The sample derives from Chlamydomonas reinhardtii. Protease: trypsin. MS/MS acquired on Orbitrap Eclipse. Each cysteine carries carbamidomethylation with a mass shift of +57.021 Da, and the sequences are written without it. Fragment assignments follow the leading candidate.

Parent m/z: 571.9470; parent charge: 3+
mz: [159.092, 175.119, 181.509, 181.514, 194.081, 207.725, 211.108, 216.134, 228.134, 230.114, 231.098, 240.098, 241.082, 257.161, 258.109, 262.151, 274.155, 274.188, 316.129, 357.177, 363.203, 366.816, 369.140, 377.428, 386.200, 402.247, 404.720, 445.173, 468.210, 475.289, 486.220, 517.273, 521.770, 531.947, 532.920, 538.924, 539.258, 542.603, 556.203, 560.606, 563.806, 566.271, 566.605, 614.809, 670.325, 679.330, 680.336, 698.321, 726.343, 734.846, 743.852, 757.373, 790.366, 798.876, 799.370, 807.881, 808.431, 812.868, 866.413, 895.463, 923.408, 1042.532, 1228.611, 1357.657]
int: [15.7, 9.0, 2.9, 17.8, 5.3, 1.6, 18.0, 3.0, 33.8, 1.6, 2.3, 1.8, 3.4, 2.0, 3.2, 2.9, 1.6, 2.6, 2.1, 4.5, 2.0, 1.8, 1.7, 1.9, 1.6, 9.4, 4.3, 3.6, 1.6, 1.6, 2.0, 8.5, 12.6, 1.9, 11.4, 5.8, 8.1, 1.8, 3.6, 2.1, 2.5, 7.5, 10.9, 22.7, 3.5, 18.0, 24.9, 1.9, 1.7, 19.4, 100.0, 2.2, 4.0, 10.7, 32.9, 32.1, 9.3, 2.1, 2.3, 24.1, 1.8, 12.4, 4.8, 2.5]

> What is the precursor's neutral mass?
Applying (m/z − 1.00728) × 3 yields 1712.819 Da.

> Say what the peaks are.
175.119 y1, 274.188 y2, 402.247 y3, 517.273 y4, 680.336 y5, 808.431 y6, 404.720 y6^2+, 895.463 y7, 1042.532 y8, 521.770 y8^2+, 1228.611 y9, 614.809 y9^2+, 1357.657 y10, 679.330 y10^2+, 743.852 y11^2+, 807.881 y12^2+, 538.924 y12^3+, 228.134 b2, 357.177 b3, 486.220 b4, 257.161 y2-NH3, 670.325 y10-H2O^2+, 734.846 y11-H2O^2+, 798.876 y12-H2O^2+, 799.370 y12-NH3^2+, 211.108 b2-NH3, 468.210 b4-H2O, 566.271 precursor-NH3^3+, 216.134 int. SK, 230.114 int. QE-CO, 240.098 int. QE-H2O, 258.109 int. QE, 316.129 int. EW, 363.203 int. FSK, 445.173 int. EEW, 159.092 immonium W, 539.258 y12^3+ M+1, 566.605 precursor-NH3^3+ M+1

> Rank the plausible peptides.
VQEEWFSKYDQVR
Reliability: very high, 99%
Other candidates: n/a